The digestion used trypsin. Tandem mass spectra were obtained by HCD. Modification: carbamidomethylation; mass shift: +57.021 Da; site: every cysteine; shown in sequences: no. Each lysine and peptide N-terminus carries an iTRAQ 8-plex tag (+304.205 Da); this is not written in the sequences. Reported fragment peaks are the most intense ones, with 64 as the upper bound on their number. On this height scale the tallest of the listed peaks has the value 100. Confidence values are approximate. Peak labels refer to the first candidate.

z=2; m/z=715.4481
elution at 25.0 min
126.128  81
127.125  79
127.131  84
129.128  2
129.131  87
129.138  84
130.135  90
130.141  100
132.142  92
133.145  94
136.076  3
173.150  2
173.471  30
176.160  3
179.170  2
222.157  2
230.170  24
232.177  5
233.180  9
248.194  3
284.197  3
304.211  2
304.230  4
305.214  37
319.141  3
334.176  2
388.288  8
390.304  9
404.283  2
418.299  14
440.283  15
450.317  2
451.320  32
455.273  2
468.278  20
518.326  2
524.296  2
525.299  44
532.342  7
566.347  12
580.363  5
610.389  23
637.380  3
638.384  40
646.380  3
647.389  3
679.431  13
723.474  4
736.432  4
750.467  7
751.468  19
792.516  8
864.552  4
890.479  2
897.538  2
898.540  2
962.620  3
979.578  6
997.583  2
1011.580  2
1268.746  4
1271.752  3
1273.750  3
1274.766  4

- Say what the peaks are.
  451.320 → y1
566.347 → y2
679.431 → y3
792.516 → y4
962.620 → y6
468.278 → b1
525.299 → b2
638.384 → b3
751.468 → b4
864.552 → b5
979.578 → b6
440.283 → a1
610.389 → a3
723.474 → a4
136.076 → Y immonium
305.214 → whole tag

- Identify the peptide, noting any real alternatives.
  YGIILDK
Estimated confidence: very high

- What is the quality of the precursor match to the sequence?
  Calc. m/z 715.4474, error +1.0 ppm.